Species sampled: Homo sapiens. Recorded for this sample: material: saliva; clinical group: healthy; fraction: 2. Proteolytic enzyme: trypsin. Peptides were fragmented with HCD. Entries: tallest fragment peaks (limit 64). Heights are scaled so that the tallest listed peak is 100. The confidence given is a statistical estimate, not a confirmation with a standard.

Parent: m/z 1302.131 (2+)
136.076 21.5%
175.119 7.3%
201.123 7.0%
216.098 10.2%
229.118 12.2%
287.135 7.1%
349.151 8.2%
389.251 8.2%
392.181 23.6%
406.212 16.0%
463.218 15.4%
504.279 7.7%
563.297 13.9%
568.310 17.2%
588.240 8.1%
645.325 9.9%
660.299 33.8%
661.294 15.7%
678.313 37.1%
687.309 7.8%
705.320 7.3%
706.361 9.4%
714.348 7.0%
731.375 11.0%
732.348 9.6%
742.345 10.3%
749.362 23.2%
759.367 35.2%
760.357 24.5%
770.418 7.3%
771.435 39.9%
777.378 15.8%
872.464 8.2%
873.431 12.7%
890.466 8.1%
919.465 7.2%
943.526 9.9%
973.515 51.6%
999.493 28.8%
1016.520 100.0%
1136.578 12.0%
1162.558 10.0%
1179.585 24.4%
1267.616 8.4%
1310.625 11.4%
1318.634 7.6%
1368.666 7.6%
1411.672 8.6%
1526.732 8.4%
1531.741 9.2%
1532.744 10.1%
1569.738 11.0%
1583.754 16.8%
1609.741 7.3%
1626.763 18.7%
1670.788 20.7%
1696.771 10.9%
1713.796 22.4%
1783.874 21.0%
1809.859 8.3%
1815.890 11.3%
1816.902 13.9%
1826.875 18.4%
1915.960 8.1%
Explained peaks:
y4	563.297
y6	749.362
y8	919.465
y9	1016.520
y10	1179.585
y11	1310.625
y12	1411.672
y14	1569.738
y15	1626.763
y16	1713.796
y17	1826.875
b2	229.118
b3	392.181
b4	463.218
b6	678.313
b7	777.378
b8	890.466
y9-NH3	999.493
y10-NH3	1162.558
y15-NH3	1609.741
y16-NH3	1696.771
y17-NH3	1809.859
b6-H2O	660.299
b7-H2O	759.367
b7-NH3	760.357
b8-NH3	873.431
a2	201.123
NT internal	216.098
ANT internal	287.135
YAN internal	349.151
Y immonium	136.076
Matches:
#1 DLYANTVLSGGTTMYPGIADRMQ(deam)K	very strong, 98%
Mods: deamidation on Q23
Intensity explained: 58%
Bonds covered: 15 of 23